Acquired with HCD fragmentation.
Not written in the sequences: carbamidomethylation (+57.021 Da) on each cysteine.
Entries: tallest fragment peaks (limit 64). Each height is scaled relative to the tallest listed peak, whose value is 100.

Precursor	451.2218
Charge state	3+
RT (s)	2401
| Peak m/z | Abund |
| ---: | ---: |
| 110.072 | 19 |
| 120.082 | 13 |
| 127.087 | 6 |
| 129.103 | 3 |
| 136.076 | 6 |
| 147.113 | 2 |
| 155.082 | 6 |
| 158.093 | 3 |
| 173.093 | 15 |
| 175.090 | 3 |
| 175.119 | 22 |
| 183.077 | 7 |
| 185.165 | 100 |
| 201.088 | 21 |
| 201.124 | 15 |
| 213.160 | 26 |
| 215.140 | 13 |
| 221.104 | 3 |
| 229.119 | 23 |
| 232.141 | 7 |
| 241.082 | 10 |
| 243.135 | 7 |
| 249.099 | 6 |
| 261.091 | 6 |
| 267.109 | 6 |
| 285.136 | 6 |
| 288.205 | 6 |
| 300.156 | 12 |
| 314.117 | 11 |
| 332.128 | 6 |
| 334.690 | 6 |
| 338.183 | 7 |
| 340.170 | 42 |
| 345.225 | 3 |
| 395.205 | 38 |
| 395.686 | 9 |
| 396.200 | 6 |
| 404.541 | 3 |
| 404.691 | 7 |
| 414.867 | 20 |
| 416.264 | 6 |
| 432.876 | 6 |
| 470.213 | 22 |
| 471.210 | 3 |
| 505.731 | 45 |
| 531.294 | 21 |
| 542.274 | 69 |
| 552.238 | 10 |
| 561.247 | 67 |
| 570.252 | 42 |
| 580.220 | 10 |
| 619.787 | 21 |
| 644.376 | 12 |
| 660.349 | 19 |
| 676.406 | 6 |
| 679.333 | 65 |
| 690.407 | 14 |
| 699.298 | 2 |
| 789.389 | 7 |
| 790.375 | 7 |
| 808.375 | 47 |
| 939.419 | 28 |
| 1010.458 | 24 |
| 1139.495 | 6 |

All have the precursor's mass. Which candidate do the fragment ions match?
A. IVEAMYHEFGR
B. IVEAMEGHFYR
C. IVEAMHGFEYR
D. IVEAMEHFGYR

D

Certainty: high
Matched peaks: 185.17 (a2), 542.27 (y4), 561.25 (y9-H2O^2), 679.33 (y5), 808.38 (y6), 505.73 (y8^2), 340.17 (y5^2), 570.25 (y9^2), 395.21 (y3), 939.42 (y7), 213.16 (b2), 1010.46 (y8), 229.12 (VE internal), 470.21 (y7^2), 175.12 (y1), 619.79 (y10^2), 201.09 (EA internal), 110.07 (immonium H), 201.12 (VE-CO internal), 173.09 (EA-CO internal), 120.08 (immonium F), 300.16 (VEA internal), 314.12 (EAM-H2O internal), 395.69 (y6-H2O^2), 404.69 (y6^2), 183.08 (EA-H2O internal), 338.18 (y2), 332.13 (EAM internal), 1139.50 (y9), 249.10 (EH-H2O internal), 261.09 (ME internal), 136.08 (immonium Y), 267.11 (EH internal), 285.14 (HF internal), 158.09 (y1-NH3)